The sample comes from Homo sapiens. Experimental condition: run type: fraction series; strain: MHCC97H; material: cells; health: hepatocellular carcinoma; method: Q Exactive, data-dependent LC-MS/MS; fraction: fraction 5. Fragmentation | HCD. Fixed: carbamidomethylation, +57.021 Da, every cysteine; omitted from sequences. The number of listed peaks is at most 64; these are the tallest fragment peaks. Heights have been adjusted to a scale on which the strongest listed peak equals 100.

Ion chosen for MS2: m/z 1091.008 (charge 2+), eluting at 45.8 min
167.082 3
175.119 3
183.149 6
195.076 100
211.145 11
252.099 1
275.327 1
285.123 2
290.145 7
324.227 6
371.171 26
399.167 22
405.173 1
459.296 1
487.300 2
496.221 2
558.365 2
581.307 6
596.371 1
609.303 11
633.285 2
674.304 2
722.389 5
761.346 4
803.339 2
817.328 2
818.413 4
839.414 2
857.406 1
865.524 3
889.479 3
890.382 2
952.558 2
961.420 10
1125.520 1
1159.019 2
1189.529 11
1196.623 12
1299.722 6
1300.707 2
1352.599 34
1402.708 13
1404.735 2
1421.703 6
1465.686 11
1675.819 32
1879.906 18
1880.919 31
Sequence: (ac)-QMGFPLIYVEAEQVEDDR
Confidence in the match: 99%
Modified residues: acetylation on the N-terminus
Elemental formula: C96H145N23O33S
Monoisotopic mass: 2180.0096 Da
Bonds covered: 12 of 17
Source protein: Puromycin-sensitive aminopeptidase (NPEPPS, P55786)
Organism: Homo sapiens
Order not shown by the fragments: Q1-M2, G3-F4, P5-L6, V9-E10, V14-E15
Marked peaks:
- y1, 175.119
- y2, 290.145
- y3, 405.173
- y5, 633.285
- y6, 761.346
- y7, 890.382
- y8, 961.420
- y10, 1189.529
- y11, 1352.599
- y12, 1465.686
- y14, 1675.819
- y16, 1879.906
- internal PLI, 324.227
- y16 13C, 1880.919